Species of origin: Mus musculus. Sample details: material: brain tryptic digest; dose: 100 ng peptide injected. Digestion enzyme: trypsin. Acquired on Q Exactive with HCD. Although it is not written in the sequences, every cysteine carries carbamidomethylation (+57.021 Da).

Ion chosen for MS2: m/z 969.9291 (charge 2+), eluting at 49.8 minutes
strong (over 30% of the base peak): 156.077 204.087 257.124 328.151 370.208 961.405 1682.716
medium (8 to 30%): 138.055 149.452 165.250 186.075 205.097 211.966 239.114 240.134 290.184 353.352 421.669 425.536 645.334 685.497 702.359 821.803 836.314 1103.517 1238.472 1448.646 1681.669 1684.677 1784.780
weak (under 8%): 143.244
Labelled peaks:
y1 156.08
prec-NH3++ 961.41
y2 257.12
b3-NH3 328.15
b14 1682.72
y3 370.21
y6 702.36
b2-H2O 240.13
y14 1681.67
b7 836.31
y2-H2O 239.11
y9 1103.52
y5 645.33
GF internal 205.10
Possible peptides:
#1 KESESCDCLQGFQLTH, probability 90%
Mods: only the fixed ones
Molecular formula: C79H123N23O30S2
Theoretical neutral mass: 1937.8248 Da
Error: +9.7 ppm
Intensity explained: 65%
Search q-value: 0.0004
Measured neutral mass: 1937.844 Da
Specificity: one end was not made by the enzyme
Order not shown by the fragments: K1-E2, S3-D7, C8-Q10, F12-Q13